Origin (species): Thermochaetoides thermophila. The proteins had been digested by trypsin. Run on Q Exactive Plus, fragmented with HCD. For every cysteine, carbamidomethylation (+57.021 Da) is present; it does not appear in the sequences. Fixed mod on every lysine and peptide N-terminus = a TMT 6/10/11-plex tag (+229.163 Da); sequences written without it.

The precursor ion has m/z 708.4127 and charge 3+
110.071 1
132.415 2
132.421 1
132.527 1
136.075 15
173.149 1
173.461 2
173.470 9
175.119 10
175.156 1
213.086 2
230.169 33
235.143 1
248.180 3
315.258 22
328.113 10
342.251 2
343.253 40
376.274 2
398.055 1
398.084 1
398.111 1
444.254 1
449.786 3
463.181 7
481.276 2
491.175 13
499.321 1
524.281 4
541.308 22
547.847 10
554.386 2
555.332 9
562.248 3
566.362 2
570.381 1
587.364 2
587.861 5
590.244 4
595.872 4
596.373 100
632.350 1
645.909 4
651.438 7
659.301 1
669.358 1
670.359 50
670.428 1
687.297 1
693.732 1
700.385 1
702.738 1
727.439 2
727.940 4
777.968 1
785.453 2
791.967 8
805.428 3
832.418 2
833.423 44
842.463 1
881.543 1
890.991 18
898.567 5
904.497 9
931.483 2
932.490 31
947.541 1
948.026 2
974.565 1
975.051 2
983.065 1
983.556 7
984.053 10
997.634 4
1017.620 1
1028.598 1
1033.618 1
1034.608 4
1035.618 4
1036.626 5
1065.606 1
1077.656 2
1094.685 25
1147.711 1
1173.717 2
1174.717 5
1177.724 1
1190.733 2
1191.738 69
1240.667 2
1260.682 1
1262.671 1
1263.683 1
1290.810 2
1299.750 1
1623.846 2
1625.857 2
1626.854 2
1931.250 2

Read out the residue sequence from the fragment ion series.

Converting the precursor at m/z 708.4127 (3+) to neutral mass gives 2122.216 Da.

y ions read from the C-terminal end; the starting point is water plus a proton (19.018):
y1 175.119: +156.101 = R
y 444.254: +269.135 = residues not identified by this step
y 541.308: +97.054 = P
y 898.567: +357.259 = K(+229.16)
y 997.634: +99.067 = V
y 1094.685: +97.051 = P
y 1191.738: +97.053 = P
y 1290.810: +99.072 = V
Last y ion to MH+: 832.41 = residues not identified by this step

For the b series, read from the N-terminus and start from a proton (1.007):
b1 343.253: +342.246 = L/I with the terminal +229.16
b3 555.332: +212.079 = a gap (could be D + P, in either order)
b4 670.359: +115.027 = D
b5 833.423: +163.064 = Y
b6 932.490: +99.067 = V

That gives L<gap 212.079>DYVPPVKP<gap 269.135>R; these steps do not settle the rest. L = Leu or Ile.

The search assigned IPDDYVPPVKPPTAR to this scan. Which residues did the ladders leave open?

- PD: calculated 212.080, observed 212.079
- PTA: calculated 269.138, observed 269.135
Calculated mass 2122.219 Da; observed 2122.216 Da.

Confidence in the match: 0.99
Assignments: Imm-Y = 136.075, y1 = 175.119, int. PD = 213.086, whole tag = 230.169, a1 = 315.258, int. PDD = 328.113, b1 = 343.253, y4 = 444.254, y6^2 = 449.786, int. PDDY = 491.175, y7^2 = 499.321, y5-NH3 = 524.281, y5 = 541.308, y8^2 = 547.847, int. PVK = 554.386, b3 = 555.332, y9-H2O^2 = 587.364, y9-NH3^2 = 587.861, int. PDDYV = 590.244, y9^2 = 596.373, y10^2 = 645.909, int. PPVK = 651.438, b4 = 670.359, int. PDDYVP = 687.297, parent-NH3^3 = 702.738, y11^2 = 727.439, y11^2 13C = 727.940, b10^2 = 791.967, a5 = 805.428, b5 = 833.423, y13^2 = 842.463, y6-NH3 = 881.543, y14^2 = 890.991, y6 = 898.567, a6 = 904.497, b6 = 932.490, b14^2 = 975.051, y7 = 997.634, y8-NH3 = 1077.656, y8 = 1094.685, y9-H2O = 1173.717, y9-NH3 = 1174.717, y9 = 1191.738, y10 = 1290.810